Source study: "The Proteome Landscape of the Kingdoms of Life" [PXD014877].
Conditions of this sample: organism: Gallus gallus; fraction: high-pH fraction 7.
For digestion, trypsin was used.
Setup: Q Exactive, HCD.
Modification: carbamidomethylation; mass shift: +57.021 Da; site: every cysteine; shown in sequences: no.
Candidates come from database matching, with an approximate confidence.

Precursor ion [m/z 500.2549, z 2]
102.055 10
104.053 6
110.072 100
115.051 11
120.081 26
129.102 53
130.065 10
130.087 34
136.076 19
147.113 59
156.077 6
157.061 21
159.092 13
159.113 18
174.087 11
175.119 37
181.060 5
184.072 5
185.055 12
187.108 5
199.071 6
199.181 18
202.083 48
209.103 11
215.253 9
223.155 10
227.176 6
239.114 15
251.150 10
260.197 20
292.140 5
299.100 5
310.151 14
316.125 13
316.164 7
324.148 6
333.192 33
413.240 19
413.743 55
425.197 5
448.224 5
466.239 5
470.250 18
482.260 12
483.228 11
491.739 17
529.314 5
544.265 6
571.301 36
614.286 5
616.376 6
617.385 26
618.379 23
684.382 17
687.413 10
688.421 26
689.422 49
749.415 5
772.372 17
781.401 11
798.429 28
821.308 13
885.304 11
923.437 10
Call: SNNLTHWK
Conf.: 0.99
Monoisotopic mass: 998.4934 Da
Explained intensity: 48%
Backbone bonds with an ion: 6 of 7
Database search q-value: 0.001
Precursor neutral mass: 998.495 Da
Cleavage: one end was not made by the enzyme
Residues the ladder does not order: S1-N2
Annotated peaks: 110.072 (imm H) | 129.102 (y1-H2O) | 130.087 (y1-NH3) | 147.113 (y1) | 159.092 (imm W) | 174.087 (a2) | 184.072 (b2-H2O) | 185.055 (b2-NH3) | 202.083 (b2) | 239.114 (TH internal) | 299.100 (b3-NH3) | 316.125 (b3) | 316.164 (y2-NH3) | 324.148 (HW internal) | 333.192 (y2) | 425.197 (THW internal) | 448.224 (y7-NH3²⁺) | 466.239 (NLTH internal) | 470.250 (y3) | 491.739 (precursor-NH3²⁺) | 571.301 (y4) | 684.382 (y5) | 781.401 (y6-NH3) | 798.429 (y6)